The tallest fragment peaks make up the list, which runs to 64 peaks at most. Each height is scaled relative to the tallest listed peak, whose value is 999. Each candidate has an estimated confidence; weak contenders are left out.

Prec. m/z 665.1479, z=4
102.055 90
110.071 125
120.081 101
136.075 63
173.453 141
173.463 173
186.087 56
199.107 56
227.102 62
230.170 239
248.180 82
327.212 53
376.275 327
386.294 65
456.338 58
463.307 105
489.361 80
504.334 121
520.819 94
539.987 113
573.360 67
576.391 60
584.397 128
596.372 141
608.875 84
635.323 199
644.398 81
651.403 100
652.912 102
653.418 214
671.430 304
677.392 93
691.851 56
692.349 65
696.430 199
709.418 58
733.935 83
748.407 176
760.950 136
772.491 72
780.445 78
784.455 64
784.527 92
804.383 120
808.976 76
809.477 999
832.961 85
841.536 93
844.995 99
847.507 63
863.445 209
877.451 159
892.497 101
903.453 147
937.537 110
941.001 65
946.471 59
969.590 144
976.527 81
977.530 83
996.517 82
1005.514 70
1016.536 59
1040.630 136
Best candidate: [TMT6plex]-LLQSIGQAPESISEK[TMT6plex]ELK[TMT6plex] - 99%
Share of listed intensity explained: 50%
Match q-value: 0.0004
Annotation: 376.275 = y1 | 489.361 = y2 | 596.372 = y6++ | 652.912 = y7++ | 696.430 = y8++ | 760.950 = y9++ | 809.477 = y10++ | 539.987 = y10+++ | 844.995 = y11++ | 937.537 = y13++ | 456.338 = b2 | 584.397 = b3 | 671.430 = b4 | 841.536 = b6 | 969.590 = b7 | 1040.630 = b8 | 644.398 = y7-NH3++ | 653.418 = b4-H2O | 186.087 = int GQ | 199.107 = int PE-CO | 227.102 = int PE | 102.055 = immonium E | 230.170 = intact tag

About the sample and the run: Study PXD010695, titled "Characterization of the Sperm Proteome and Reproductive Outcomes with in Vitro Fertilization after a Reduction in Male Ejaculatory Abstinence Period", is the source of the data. The origin of the sample is Homo sapiens. The sample: material: sperm from semen; clinical group: normal. Digestion was done with trypsin. Spectra were acquired by HCD fragmentation; the instrument was Orbitrap Fusion.